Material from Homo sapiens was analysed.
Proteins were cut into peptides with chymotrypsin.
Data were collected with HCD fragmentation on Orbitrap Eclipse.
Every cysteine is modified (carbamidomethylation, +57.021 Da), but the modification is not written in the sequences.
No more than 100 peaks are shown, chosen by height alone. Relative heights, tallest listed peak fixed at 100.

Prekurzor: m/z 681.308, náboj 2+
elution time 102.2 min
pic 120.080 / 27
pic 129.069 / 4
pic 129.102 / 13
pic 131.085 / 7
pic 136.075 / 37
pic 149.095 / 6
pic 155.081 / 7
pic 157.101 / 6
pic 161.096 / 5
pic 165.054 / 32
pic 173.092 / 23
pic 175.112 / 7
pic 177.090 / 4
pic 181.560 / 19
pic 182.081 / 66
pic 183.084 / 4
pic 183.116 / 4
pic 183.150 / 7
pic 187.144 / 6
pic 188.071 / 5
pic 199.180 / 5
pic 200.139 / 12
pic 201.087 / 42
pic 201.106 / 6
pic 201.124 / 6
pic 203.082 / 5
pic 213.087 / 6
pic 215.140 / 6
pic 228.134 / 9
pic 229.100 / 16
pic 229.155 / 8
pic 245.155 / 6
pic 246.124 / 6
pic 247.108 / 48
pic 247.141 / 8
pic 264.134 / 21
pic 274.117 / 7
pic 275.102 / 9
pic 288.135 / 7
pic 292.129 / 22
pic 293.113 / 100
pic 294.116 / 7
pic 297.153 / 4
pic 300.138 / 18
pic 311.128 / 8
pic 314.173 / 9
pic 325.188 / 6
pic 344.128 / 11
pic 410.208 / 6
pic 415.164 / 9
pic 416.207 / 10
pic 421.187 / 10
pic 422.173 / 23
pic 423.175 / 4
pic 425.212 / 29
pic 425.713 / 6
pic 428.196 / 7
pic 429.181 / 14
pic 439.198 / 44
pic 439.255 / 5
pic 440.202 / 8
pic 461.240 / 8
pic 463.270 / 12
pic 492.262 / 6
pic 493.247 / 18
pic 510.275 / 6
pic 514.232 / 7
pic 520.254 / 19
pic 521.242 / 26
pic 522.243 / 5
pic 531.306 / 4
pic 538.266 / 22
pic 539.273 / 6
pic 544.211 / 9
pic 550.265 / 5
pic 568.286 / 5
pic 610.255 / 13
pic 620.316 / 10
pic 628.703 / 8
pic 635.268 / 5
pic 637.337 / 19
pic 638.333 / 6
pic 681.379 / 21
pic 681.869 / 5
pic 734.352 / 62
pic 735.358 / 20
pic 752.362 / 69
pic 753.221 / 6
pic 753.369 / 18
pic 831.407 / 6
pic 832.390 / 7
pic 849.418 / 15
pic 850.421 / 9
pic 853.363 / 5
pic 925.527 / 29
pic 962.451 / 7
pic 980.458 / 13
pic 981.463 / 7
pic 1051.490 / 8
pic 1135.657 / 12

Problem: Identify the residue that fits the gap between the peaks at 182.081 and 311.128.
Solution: A difference of 129.047 is observed; it matches glutamate (E), residue mass 129.043.

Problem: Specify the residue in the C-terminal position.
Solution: Tyrosine, written Y.

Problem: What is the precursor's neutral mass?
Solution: That works out to 1360.601 Da: (m/z − 1.00728) × 2.

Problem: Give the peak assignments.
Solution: 120.08: immonium F | 136.08: immonium Y | 173.09: int AE-CO | 182.08: y1+ | 183.08: y1+ isotope | 201.09: int AE | 201.11: int PM-CO | 213.09: int DP | 229.10: int PM | 264.13: a2+ | 274.12: b2-H2O+ | 275.10: b2-NH3+ | 292.13: b2+ | 293.11: y2-H2O+ | 294.12: y2-H2O+ isotope | 300.14: int PMA | 311.13: y2+ | 314.17: int VVD | 344.13: int DPM | 410.21: int YFV | 415.16: int DPMA | 421.19: b3-H2O+ | 422.17: b3-NH3+ | 423.18: b3-NH3+ isotope | 429.18: int PMAE | 439.20: b3+ | 440.20: b3+ isotope | 461.24: int FVVD | 510.28: a4+ | 520.25: b4-H2O+ | 521.24: b4-NH3+ | 522.24: b4-NH3+ isotope | 538.27: b4+ | 539.27: b4+ isotope | 610.26: y5+ | 620.32: b5-NH3+ | 637.34: b5+ | 734.35: b6-H2O+ | 735.36: b6-H2O+ isotope | 752.36: b6+ | 753.37: b6+ isotope | 831.41: b7-H2O+ | 832.39: b7-NH3+ | 849.42: b7+ | 850.42: b7+ isotope | 962.45: b8-H2O+ | 980.46: b8+ | 981.46: b8+ isotope | 1051.49: b9+

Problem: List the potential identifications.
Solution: QYFVVDPMAEY - confident, 99%

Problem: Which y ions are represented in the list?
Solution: y1, y2 and y5.